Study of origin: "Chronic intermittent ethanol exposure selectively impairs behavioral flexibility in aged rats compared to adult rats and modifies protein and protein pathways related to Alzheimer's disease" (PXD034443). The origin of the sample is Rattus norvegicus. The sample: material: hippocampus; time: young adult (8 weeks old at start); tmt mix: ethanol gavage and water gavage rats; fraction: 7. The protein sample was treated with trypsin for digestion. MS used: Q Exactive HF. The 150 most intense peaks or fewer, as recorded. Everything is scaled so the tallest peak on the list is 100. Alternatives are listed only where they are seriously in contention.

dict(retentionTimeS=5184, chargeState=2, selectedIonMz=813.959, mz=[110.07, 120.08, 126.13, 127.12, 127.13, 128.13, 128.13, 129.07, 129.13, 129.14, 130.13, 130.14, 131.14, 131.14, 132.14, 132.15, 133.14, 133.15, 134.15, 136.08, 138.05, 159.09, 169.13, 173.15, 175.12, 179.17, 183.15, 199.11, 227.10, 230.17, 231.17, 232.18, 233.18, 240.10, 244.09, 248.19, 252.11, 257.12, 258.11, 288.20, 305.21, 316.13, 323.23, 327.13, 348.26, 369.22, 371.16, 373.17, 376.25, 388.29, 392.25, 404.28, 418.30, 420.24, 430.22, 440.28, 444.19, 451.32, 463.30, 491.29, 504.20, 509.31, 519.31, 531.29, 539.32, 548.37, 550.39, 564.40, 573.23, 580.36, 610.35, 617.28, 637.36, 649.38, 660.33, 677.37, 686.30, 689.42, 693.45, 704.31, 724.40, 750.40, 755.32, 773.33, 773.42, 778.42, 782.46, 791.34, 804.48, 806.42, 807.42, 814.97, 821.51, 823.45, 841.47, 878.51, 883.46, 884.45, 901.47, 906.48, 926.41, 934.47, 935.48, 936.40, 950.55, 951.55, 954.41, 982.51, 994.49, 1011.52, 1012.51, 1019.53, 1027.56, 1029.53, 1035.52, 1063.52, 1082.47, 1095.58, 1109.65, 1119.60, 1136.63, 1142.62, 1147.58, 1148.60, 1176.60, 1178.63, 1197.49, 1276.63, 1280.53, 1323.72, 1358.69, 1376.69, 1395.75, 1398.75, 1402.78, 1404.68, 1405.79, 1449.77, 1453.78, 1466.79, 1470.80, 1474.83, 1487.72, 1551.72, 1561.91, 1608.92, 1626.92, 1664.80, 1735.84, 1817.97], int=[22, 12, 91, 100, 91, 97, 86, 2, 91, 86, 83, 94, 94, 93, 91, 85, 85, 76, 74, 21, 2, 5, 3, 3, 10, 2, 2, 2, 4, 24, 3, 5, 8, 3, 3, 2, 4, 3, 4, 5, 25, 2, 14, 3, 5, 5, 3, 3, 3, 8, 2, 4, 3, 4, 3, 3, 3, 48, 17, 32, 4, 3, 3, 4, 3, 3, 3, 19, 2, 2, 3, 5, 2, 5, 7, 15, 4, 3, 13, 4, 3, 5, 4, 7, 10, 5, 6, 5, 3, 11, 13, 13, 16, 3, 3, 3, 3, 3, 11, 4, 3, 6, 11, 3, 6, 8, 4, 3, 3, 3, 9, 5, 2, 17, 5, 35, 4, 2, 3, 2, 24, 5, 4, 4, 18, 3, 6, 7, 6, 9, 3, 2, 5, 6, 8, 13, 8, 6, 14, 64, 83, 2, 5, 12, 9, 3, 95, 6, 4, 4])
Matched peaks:
| m/z | ion |
|---|---|
| 127.12 | tag reporter |
| 128.13 | tag reporter |
| 1626.92 | precursor |
| 131.14 | tag reporter |
| 130.14 | tag reporter |
| 131.14 | tag reporter |
| 126.13 | tag reporter |
| 127.13 | tag reporter |
| 132.14 | tag reporter |
| 129.13 | tag reporter |
| 129.14 | tag reporter |
| 128.13 | tag reporter |
| 133.14 | tag reporter |
| 132.15 | tag reporter |
| 130.13 | tag reporter |
| 133.15 | tag reporter |
| 134.15 | tag reporter |
| 451.32 | y1 |
| 1063.52 | b5 |
| 491.29 | b1 |
| 305.21 | whole tag |
| 1136.63 | y6 |
| 564.40 | y2 |
| 1176.60 | b6 |
| 463.30 | a1 |
| 821.51 | y4 |
| 677.37 | b2 |
| 693.45 | y3 |
| 806.42 | b3 |
| 951.55 | y5 M+1 |
| 950.55 | y5 |
| 934.47 | b4 |
| 1035.52 | a5 |
| 778.42 | a3 |
| 649.38 | a2 |
| 159.09 | immonium W |
| 1148.60 | a6 |
| 906.48 | a4 |
| 804.48 | y4-NH3 |
| 444.19 | internal WEQ |
| 573.23 | internal WEQE |
| 1119.60 | y6-NH3 |
Proposed sequence: [+304.2071]-WWEQEIK[+304.2071]
Chance of being right: 99%
Modifications: a TMTpro tag on the N-terminus and a TMTpro tag on K7
Backbone bonds with an ion: 6 of 6
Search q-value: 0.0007